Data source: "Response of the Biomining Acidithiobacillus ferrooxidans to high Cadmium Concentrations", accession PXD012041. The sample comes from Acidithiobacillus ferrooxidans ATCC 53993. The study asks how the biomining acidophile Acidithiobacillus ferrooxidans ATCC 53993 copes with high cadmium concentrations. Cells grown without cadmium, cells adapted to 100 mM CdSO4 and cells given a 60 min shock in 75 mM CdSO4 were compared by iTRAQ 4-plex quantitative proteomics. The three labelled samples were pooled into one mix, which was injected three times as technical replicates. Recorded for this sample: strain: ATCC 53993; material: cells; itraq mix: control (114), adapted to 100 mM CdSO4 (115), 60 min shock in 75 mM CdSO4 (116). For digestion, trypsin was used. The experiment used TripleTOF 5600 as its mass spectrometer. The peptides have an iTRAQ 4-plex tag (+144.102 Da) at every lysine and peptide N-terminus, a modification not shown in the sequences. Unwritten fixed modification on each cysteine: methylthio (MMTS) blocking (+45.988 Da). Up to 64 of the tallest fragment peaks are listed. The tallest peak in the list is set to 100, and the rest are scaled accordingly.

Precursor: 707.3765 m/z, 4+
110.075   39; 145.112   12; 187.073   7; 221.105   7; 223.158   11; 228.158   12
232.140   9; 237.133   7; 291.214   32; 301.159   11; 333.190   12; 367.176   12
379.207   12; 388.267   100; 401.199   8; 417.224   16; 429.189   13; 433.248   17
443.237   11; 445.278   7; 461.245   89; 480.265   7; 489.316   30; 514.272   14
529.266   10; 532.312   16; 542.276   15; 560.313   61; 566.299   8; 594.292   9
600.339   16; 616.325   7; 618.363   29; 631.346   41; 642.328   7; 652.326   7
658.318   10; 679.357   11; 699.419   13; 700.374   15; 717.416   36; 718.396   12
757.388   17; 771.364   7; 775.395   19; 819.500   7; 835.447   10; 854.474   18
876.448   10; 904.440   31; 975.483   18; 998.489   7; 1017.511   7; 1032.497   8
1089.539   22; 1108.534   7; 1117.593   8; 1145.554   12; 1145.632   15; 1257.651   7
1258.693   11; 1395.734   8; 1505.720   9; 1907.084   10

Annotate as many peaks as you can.
b1 = 232.14, internal-HV = 237.13, y1 = 291.21, b2 = 333.19, internal-QHI = 379.21, y2 = 388.27, internal-GAYH = 429.19, a3 = 433.25, b3-H2O = 443.24, b3 = 461.25, y3 = 489.32, b4 = 560.31, y4-H2O = 600.34, y4 = 618.36, b5 = 631.35, y5-H2O = 699.42, b6-H2O = 700.37, y5 = 717.42, b6 = 718.40, b7-H2O = 757.39, b7 = 775.40, y6 = 854.47, a8 = 876.45, b8 = 904.44, b9 = 975.48, y18-H2O++ = 1017.51, b10 = 1032.50, b11 = 1089.54, y10 = 1258.69, y11 = 1395.73

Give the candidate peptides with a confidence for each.
STQVASGEAGGITQHIGAYHVETPK
Reliability: 90%

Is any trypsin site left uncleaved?
No.